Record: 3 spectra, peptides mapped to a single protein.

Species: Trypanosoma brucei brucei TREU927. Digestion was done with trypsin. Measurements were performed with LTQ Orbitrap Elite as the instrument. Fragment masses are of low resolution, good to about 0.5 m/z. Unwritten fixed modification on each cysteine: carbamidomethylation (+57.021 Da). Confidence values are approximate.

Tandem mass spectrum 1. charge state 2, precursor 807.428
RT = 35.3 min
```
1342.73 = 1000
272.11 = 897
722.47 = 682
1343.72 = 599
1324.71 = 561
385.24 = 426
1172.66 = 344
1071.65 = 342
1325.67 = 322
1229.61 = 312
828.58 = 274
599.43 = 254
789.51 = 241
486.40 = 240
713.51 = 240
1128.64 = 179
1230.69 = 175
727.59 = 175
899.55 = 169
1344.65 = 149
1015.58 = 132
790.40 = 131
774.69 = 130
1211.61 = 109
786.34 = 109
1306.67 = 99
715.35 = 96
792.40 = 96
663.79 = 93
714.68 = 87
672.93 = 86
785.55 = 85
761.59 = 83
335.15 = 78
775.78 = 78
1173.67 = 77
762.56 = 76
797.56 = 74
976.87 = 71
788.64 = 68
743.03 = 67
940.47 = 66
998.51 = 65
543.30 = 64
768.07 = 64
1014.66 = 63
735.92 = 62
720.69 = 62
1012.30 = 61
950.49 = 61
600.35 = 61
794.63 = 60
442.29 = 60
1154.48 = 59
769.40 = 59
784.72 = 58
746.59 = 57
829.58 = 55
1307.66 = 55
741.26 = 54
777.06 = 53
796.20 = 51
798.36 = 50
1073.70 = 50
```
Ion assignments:
272.11: y2
385.24: y3
442.29: b5
486.40: y4
543.30: b6
599.43: y5
600.35: b7
672.93: y13++
713.51: y14-H2O++
715.35: b8
722.47: y14++
727.59: y6
769.40: b9-NH3
786.34: b9
828.58: y7
829.58: y7 isotope
899.55: y8
998.51: b11-NH3
1014.66: y9
1015.58: b11
1071.65: y10
1128.64: b12
1172.66: y11
1173.67: y11 isotope
1211.61: b13-H2O
1229.61: b13
1230.69: b13 isotope
1324.71: b14-H2O
1325.67: b14-H2O isotope
1342.73: b14
1343.72: b14 isotope
Best match: AVVGDTGDATQLTIPR
Certainty: almost certain, 99%
Runners-up: n/a

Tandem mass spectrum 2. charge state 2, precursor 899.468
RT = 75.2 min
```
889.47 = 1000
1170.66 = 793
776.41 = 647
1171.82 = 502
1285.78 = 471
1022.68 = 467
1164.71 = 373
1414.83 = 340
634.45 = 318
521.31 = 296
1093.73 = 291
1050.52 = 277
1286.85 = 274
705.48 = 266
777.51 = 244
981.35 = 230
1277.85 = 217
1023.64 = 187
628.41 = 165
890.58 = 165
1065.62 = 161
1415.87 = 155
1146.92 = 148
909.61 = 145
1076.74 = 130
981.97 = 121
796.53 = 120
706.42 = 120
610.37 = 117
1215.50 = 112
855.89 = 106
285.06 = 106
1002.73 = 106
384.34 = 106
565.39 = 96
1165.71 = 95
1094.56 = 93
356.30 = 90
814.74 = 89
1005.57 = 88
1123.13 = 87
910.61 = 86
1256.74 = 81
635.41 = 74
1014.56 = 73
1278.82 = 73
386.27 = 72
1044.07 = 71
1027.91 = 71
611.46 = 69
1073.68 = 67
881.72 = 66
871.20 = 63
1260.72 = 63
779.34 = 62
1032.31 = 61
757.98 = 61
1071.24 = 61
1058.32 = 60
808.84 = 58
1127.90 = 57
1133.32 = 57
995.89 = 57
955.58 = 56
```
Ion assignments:
356.30: a4
384.34: b4
521.31: y3
610.37: b6-H2O
628.41: b6
634.45: y4
635.41: y4 isotope
705.48: y5
706.42: y5 isotope
776.41: y6
777.51: y6 isotope
779.34: b8-NH3
796.53: b8
814.74: y14++
871.20: y15++
889.47: y7
909.61: b9
910.61: b9 isotope
1002.73: y8
1005.57: b10-NH3
1022.68: b10
1023.64: b10 isotope
1073.68: y9
1076.74: b11-NH3
1093.73: b11
1094.56: b11 isotope
1164.71: b12
1165.71: b12 isotope
1170.66: y10
1171.82: y10 isotope
1260.72: b13-NH3
1277.85: b13
1278.82: b13 isotope
1285.78: y11
1286.85: y11 isotope
1414.83: y12
1415.87: y12 isotope
Best match: GLNVEDPAILAALCWR
Certainty: almost certain, 99%
Runners-up: n/a

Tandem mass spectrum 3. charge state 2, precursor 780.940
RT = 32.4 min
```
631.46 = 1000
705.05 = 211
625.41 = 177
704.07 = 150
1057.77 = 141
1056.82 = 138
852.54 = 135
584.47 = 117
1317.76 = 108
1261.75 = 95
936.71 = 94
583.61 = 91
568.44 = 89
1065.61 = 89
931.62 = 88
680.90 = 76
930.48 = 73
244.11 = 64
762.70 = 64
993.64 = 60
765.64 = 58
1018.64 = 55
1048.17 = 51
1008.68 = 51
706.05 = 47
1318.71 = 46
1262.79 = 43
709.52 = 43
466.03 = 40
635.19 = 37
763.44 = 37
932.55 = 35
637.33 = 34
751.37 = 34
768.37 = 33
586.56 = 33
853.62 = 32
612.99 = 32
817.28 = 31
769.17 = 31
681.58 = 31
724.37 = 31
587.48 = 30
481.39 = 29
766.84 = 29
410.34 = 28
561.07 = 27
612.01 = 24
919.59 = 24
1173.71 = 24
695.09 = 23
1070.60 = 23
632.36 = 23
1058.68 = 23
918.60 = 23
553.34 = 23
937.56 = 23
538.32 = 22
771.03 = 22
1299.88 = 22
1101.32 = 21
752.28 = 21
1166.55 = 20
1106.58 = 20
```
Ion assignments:
244.11: y2
553.34: b6
568.44: y5
625.41: y6
631.46: y14++
680.90: y15++
709.52: b8
724.37: y7
852.54: y9
853.62: y9 isotope
918.60: b11-H2O
936.71: b11
937.56: b11 isotope
993.64: b12
1008.68: y11
1065.61: y12
1261.75: y14
1262.79: y14 isotope
1299.88: b15-H2O
1317.76: b15
1318.71: b15 isotope
Best match: EAVPVGGVAGVGPQVPK
Certainty: almost certain, 99%
Runners-up: n/a

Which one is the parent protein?
Pentacotripeptide-repeat region of PRORP domain-containing protein (Tb11.02.5120, Q384U4).

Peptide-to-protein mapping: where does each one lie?
EAVPVGGVAGVGPQVPK (135-151), GLNVEDPAILAALCWR (568-583), AVVGDTGDATQLTIPR (712-727).

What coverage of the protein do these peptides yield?
The covered part amounts to 49 of 946 residues (5%).